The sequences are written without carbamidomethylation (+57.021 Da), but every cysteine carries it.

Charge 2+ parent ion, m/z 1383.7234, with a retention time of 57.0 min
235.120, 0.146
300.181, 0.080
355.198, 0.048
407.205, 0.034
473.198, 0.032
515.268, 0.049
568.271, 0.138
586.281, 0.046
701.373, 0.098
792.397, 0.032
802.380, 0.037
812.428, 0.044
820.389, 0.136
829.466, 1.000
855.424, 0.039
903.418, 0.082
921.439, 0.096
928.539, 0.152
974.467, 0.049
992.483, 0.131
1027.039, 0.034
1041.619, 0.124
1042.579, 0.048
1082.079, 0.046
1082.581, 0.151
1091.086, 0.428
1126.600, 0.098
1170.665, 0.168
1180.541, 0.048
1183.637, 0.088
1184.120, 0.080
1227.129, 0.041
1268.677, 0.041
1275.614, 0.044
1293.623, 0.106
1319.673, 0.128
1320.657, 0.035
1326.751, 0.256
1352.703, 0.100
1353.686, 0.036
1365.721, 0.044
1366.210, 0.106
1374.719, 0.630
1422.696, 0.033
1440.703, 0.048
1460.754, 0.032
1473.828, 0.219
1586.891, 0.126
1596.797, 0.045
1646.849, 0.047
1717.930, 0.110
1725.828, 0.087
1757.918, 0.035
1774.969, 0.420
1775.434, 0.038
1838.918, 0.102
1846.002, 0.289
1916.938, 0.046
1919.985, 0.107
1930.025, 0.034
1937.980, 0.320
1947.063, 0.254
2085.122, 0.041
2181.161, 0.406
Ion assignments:
- y7, 829.466
- precursor-H2O^2+, 1374.719
- y20^2+, 1091.086
- y16, 1774.969
- y20, 2181.161
- b19, 1937.980
- y17, 1846.002
- y12, 1326.751
- y18, 1947.063
- y13, 1473.828
- y10, 1170.665
- y8, 928.539
- y20-NH3^2+, 1082.581
- int PH, 235.120
- b6-H2O, 568.271
- b8, 820.389
- b10, 992.483
- y14, 1586.891
- y9, 1041.619
- y15, 1717.930
- b19-H2O, 1919.985
- b13, 1293.623
- b18, 1838.918
- y21^2+, 1126.600
- b9, 921.439
- y22^2+, 1183.637
- b17, 1725.828
- b9-H2O, 903.418
- b10-H2O, 974.467
- y19^2+, 1042.579
- b14, 1440.703
- b12, 1180.541
- b6, 586.281
- y20-H2O^2+, 1082.079
- b16, 1596.797
- y7-NH3, 812.428
- b13-H2O, 1275.614
- y24^2+, 1268.677
- b8-H2O, 802.380
- y16-NH3, 1757.918
- int APHT, 407.205
- y18-NH3, 1930.025
- b14-H2O, 1422.696
- a8, 792.397
Ranking:
1) ETGINAPHTAGMLFGVELVPFNRPAK - 99%
Formula: C125H196N34O35S
Calculated monoisotopic mass: 2765.4323 Da
Matched intensity: 86%
Backbone bonds with an ion: 16 of 25
Organism: Myxococcus xanthus

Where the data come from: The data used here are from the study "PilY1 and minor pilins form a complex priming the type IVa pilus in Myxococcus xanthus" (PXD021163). In terms of species, the sample is from Myxococcus xanthus DK 1622. The sample: strain: DK1622 derivative. Digestion protease: trypsin. The mass spectrometer used for acquisition was Q Exactive.